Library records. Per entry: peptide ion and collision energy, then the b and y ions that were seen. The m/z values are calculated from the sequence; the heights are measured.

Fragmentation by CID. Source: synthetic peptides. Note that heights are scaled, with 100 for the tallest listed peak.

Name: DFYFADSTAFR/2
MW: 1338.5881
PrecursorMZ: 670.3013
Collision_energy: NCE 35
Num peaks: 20
263.103 18 b(2)
322.187 23 y(2)
393.224 22 y(3)
426.166 51 b(3)
457.722 3 y(8)++
494.272 19 y(4)
539.254 69 y(9)++
573.234 33 b(4)
581.304 30 y(5)
612.788 8 y(10)++
644.271 39 b(5)
696.331 66 y(6)
759.298 18 b(6)
767.368 100 y(7)
846.330 12 b(7)
914.437 97 y(8)
947.378 10 b(8)
1018.415 12 b(9)
1077.500 37 y(9)
1165.484 12 b(10)

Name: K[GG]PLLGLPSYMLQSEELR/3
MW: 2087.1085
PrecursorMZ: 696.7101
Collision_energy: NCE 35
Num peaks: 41
227.145 3 b(3)++
283.687 1 b(4)++
288.203 11 y(2)
312.197 2 b(5)++
340.198 4 b(2)
368.739 5 b(6)++
381.193 11 y(6)++
417.246 23 y(3)
437.735 13 y(7)++
453.282 6 b(3)
460.782 4 b(8)++
503.255 7 y(8)++
542.313 21 b(9)++
546.288 37 y(4)
566.366 13 b(4)
584.787 15 y(9)++
607.834 53 b(10)++
623.388 12 b(5)
628.303 8 y(10)++
633.320 99 y(5)
664.376 73 b(11)++
676.829 78 y(11)++
728.405 100 b(12)++
733.371 6 y(12)++
736.472 55 b(6)
761.379 82 y(6)
771.921 41 b(13)++
818.424 8 y(14)++
833.524 4 b(7)
836.442 32 b(14)++
874.463 53 y(7)
900.964 60 b(15)++
920.556 9 b(8)
923.493 10 y(16)++
957.506 17 b(16)++
1005.503 16 y(8)
1083.620 8 b(9)
1168.567 3 y(9)
1214.660 9 b(10)
1255.599 2 y(10)
1327.744 5 b(11)

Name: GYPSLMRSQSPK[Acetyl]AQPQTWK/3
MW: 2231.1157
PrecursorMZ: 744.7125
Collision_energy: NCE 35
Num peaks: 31
281.653 3 y(4)++
405.177 3 b(4)
429.727 3 y(7)++
510.750 10 b(9)++
518.261 6 b(5)
554.266 13 b(10)++
563.306 45 y(9)++
602.793 6 b(11)++
606.822 23 y(10)++
649.301 13 b(6)
659.351 26 y(5)
670.852 13 y(11)++
687.845 16 b(12)++
714.367 16 y(12)++
723.364 100 b(13)++
787.410 26 y(6)
792.418 10 y(13)++
805.403 6 b(7)
857.938 19 y(14)++
858.447 19 y(7)
899.949 6 b(16)++
914.480 13 y(15)++
950.473 6 b(17)++
957.996 16 y(16)++
1006.523 55 y(17)++
1020.493 10 b(9)
1028.552 6 y(8)
1043.512 10 b(18)++
1107.525 16 b(10)
1125.605 16 y(9)
1212.637 10 y(10)

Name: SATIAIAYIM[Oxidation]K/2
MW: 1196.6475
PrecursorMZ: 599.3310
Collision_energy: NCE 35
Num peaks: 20
260.124 5 b(3)
294.148 5 y(2)
373.208 6 b(4)
407.232 10 y(3)
413.231 1 y(7)++
444.245 12 b(5)
469.773 3 y(8)++
520.296 12 y(9)++
555.815 6 y(10)++
557.329 20 b(6)
570.296 100 y(4)
628.366 32 b(7)
641.333 38 y(5)
754.417 38 y(6)
791.430 8 b(8)
825.454 45 y(7)
904.514 6 b(9)
938.538 8 y(8)
1039.586 5 y(9)
1051.549 11 b(10)

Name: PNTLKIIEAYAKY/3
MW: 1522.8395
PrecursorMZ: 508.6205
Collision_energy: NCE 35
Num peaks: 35
182.081 19 y(1)
212.103 18 b(2)
272.642 5 y(4)++
308.160 3 y(5)++
310.176 12 y(2)
313.151 9 b(3)
334.211 12 b(6)++
372.682 2 y(6)++
381.213 24 y(3)
390.753 16 b(7)++
426.235 15 b(4)
429.224 11 y(7)++
455.274 10 b(8)++
485.766 6 y(8)++
490.792 12 b(9)++
544.277 37 y(4)
549.813 19 y(9)++
554.330 15 b(5)
572.324 19 b(10)++
606.355 19 y(10)++
607.843 8 b(11)++
615.314 55 y(5)
656.879 100 y(11)++
667.414 19 b(6)
671.890 26 b(12)++
713.901 85 y(12)++
744.356 57 y(6)
780.498 9 b(7)
857.440 17 y(7)
909.540 5 b(8)
970.524 8 y(8)
980.578 4 b(9)
1098.619 2 y(9)
1143.641 4 b(10)
1214.678 13 b(11)

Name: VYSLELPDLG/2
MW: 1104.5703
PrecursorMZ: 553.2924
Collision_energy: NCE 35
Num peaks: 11
189.123 1 y(2)
263.139 2 b(2)
304.150 2 y(3)
401.203 100 y(4)
463.255 2 b(4)
514.287 79 y(5)
592.298 66 b(5)
643.330 4 y(6)
705.382 97 b(6)
756.414 1 y(7)
917.461 19 b(8)

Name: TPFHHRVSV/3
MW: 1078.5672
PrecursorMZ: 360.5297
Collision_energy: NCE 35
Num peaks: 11
199.108 3 b(2)
299.177 16 y(5)++
346.176 19 b(3)
367.706 8 y(6)++
388.701 1 b(6)++
441.241 41 y(7)++
460.288 3 y(4)
481.751 9 b(8)++
483.235 2 b(4)
489.767 100 y(8)++
597.347 5 y(5)

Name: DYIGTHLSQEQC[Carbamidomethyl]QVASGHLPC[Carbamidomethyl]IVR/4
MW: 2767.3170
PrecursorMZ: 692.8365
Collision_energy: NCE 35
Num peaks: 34
279.098 7 b(2)
392.182 3 b(3)
476.263 2 y(8)++
499.587 4 y(13)+++
508.246 2 b(9)++
519.779 4 y(9)++
542.273 3 y(14)+++
555.298 24 y(10)++
572.767 5 b(10)++
585.287 3 y(15)+++
604.832 12 y(11)++
627.973 4 y(16)+++
636.796 7 b(11)++
644.355 4 y(5)
656.984 4 y(17)+++
668.861 13 y(12)++
671.302 3 b(18)+++
716.812 6 b(12)++
740.365 2 y(19)+++
748.877 19 y(13)++
774.048 3 y(20)+++
780.841 3 b(13)++
793.055 70 y(21)+++
800.394 3 b(7)
812.906 10 y(14)++
830.750 100 y(22)+++
865.894 4 b(15)++
877.427 7 y(15)++
885.104 1 y(23)+++
887.426 2 b(8)
909.410 2 b(16)++
1015.484 2 b(9)
1144.527 1 b(10)
1272.585 1 b(11)

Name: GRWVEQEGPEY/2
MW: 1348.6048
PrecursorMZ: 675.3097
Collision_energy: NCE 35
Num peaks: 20
214.130 2 b(2)
311.124 1 y(2)
400.209 3 b(3)
408.177 21 y(3)
465.198 29 y(4)
471.725 5 b(8)++
499.278 28 b(4)
520.251 6 b(9)++
584.773 100 b(10)++
594.241 16 y(5)
628.320 33 b(5)
722.299 17 y(6)
756.379 32 b(6)
851.342 15 y(7)
885.421 61 b(7)
942.443 48 b(8)
950.410 2 y(8)
1039.496 1 b(9)
1136.490 7 y(9)
1168.538 9 b(10)

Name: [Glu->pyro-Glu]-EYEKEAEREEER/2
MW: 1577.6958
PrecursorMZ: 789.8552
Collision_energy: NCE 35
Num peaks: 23
275.103 2 b(2)
304.162 55 y(2)
404.145 3 b(3)
433.204 17 y(3)
459.717 15 y(7)++
524.239 9 y(8)++
532.240 5 b(4)
562.247 21 y(4)
573.757 2 b(9)++
588.286 60 y(9)++
638.278 2 b(10)++
652.807 4 y(10)++
661.283 28 b(5)
702.799 8 b(11)++
718.348 23 y(5)
732.320 5 b(6)
861.362 9 b(7)
918.428 25 y(7)
1017.464 11 b(8)
1047.470 2 y(8)
1146.506 23 b(9)
1275.549 100 b(10)
1404.591 43 b(11)

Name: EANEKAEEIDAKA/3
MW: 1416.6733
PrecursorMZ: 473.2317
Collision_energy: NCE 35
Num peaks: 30
201.087 6 b(2)
202.611 2 y(4)++
218.150 6 y(2)
259.153 30 y(5)++
286.637 1 b(5)++
289.187 20 y(3)
315.130 9 b(3)
323.674 16 y(6)++
386.677 10 b(7)++
388.195 7 y(7)++
404.214 100 y(4)
423.714 11 y(8)++
444.173 4 b(4)
451.199 15 b(8)++
487.761 28 y(9)++
507.741 3 b(9)++
517.298 44 y(5)
552.283 20 y(10)++
565.254 12 b(10)++
572.267 7 b(5)
600.773 4 b(11)++
609.304 17 y(11)++
643.305 2 b(6)
644.823 5 y(12)++
646.341 38 y(6)
664.820 3 b(12)++
772.347 2 b(7)
775.383 9 y(7)
846.420 1 y(8)
901.390 2 b(8)

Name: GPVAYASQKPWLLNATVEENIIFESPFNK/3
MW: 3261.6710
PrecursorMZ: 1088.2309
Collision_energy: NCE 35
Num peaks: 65
325.187 1 b(4)
361.179 1 y(6)++
408.224 2 y(3)
434.714 2 y(7)++
488.250 6 b(5)
491.256 2 y(8)++
500.267 2 b(10)++
505.277 45 y(4)
559.287 9 b(6)
592.309 56 y(5)
593.306 23 b(11)++
604.819 1 y(10)++
646.320 6 b(7)
649.848 2 b(12)++
669.340 3 y(11)++
706.390 7 b(13)++
721.352 22 y(6)
733.862 2 y(12)++
763.412 6 b(14)++
774.378 19 b(8)
783.396 4 y(13)++
798.930 13 b(15)++
833.920 8 y(14)++
849.454 9 b(16)++
868.420 74 y(7)
869.438 37 y(15)++
898.988 21 b(17)++
902.473 23 b(9)
926.460 9 y(16)++
963.510 23 b(18)++
981.504 53 y(8)
983.002 24 y(17)++
999.526 24 b(10)
1028.031 22 b(19)++
1039.544 16 y(18)++
1094.588 1 y(9)
1132.583 18 y(19)++
1141.594 48 b(21)++
1181.110 18 y(20)++
1185.605 10 b(11)
1198.136 18 b(22)++
1208.631 26 y(10)
1245.157 27 y(21)++
1271.671 37 b(23)++
1298.689 18 b(12)
1309.187 10 y(22)++
1336.192 94 b(24)++
1337.674 84 y(11)
1352.703 14 y(23)++
1379.708 100 b(25)++
1388.221 17 y(24)++
1411.773 17 b(13)
1466.716 28 y(12)
1469.753 12 y(25)++
1501.769 13 b(27)++
1505.271 4 y(26)++
1525.816 8 b(14)
1554.806 4 y(27)++
1558.790 12 b(28)++
1565.785 11 y(13)
1596.853 4 b(15)
1666.832 9 y(14)
1737.869 3 y(15)
1796.969 3 b(17)
1964.996 1 y(17)

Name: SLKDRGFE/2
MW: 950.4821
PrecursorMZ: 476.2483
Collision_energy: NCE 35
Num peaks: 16
148.060 3 y(1)
201.123 11 b(2)
295.129 2 y(2)
300.677 1 b(5)++
329.218 2 b(3)
352.150 1 y(3)
376.190 100 y(6)++
402.722 16 b(7)++
432.732 18 y(7)++
444.245 22 b(4)
508.251 19 y(4)
600.346 4 b(5)
623.278 53 y(5)
657.368 3 b(6)
751.373 57 y(6)
804.436 8 b(7)